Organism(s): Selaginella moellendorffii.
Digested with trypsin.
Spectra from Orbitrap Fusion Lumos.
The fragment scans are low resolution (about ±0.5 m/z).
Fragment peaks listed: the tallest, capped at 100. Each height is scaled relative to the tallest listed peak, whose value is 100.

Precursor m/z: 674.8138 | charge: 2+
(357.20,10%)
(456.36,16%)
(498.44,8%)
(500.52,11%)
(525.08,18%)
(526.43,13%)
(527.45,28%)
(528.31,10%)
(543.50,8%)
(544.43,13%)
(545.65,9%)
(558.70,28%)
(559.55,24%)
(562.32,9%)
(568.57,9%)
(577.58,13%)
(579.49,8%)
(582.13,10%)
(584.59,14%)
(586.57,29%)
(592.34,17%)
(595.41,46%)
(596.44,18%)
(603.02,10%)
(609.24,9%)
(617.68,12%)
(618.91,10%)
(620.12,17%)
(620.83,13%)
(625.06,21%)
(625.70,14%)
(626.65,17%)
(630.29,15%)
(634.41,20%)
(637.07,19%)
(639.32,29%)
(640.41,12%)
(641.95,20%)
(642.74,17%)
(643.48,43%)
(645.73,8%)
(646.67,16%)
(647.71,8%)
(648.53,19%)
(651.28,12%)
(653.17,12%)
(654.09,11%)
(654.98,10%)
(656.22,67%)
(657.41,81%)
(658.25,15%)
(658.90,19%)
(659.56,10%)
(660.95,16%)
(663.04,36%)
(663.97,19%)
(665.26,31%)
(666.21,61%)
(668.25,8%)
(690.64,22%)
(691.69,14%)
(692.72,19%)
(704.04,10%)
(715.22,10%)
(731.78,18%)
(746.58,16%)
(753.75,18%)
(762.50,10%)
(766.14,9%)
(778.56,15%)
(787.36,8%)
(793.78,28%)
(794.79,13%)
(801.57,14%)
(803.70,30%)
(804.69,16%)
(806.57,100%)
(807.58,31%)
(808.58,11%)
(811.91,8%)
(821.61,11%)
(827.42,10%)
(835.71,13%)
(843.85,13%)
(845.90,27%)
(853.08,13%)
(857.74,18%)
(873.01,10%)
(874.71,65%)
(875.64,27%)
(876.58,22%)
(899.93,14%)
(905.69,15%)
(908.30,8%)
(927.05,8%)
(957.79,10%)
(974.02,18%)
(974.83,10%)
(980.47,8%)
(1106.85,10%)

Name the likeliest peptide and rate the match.
IENSVYSFSM[Oxidation]R (0.95)

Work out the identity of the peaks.
643.48	y5
806.57	y6
905.69	y7
1106.85	y9
357.20	b3
543.50	b5
526.43	b5-NH3
666.21	p-H2O++
807.58	y6 isotope

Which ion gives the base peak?
m/z 806.57, ion y6, the last 6 residues (YSFSMR), charge 1+.

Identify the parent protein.
Transmembrane 9 superfamily member (SELMODRAFT_184443, D8T0Y1), residues 83 to 93.